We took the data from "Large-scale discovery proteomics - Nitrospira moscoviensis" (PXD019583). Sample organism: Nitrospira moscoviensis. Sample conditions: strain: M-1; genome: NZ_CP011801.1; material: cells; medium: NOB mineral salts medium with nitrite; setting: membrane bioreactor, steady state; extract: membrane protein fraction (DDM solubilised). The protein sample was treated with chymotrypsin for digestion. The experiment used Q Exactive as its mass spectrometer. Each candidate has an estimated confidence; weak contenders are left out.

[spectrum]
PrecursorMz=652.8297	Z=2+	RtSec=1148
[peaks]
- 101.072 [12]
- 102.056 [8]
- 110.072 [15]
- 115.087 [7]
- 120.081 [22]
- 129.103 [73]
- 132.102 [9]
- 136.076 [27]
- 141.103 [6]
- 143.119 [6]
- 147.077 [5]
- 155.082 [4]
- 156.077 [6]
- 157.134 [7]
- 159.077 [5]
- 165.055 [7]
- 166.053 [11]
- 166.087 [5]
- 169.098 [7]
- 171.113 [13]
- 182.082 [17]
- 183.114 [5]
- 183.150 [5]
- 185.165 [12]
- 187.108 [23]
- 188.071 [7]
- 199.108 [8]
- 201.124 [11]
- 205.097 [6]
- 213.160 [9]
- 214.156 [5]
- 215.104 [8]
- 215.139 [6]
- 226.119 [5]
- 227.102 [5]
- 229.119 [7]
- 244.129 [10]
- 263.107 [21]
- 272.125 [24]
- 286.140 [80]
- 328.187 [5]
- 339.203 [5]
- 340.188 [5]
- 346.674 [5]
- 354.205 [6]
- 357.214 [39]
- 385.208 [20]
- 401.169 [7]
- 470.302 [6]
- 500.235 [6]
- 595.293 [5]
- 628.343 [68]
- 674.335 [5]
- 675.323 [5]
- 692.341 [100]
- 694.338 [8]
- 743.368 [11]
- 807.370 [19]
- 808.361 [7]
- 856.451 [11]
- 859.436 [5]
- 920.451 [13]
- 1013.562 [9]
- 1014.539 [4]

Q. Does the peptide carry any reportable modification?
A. Yes, the peptide has oxidation on M12.

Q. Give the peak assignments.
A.
166.053 → y1
595.293 → y5
692.341 → y6
346.674 → y6^2
807.370 → y7
920.451 → y8
171.113 → b2
286.140 → b3
385.208 → b4
102.056 → y1-CH4SO
628.343 → y6-CH4SO
674.335 → y6-H2O
743.368 → y7-CH4SO
856.451 → y8-CH4SO
143.119 → a2
357.214 → a4
272.125 → internal GDV
328.187 → internal DVL

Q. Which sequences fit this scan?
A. {"IGDVLDPATRTM(ox)": "99%"}

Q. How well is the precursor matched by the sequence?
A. Error in ppm: +0.5 (calculated m/z 652.8294).

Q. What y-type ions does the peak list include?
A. y1, y5, y6, y7 and y8.

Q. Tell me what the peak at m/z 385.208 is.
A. m/z 385.208 = b4; the first 4 residues (IGDV), charge 1+.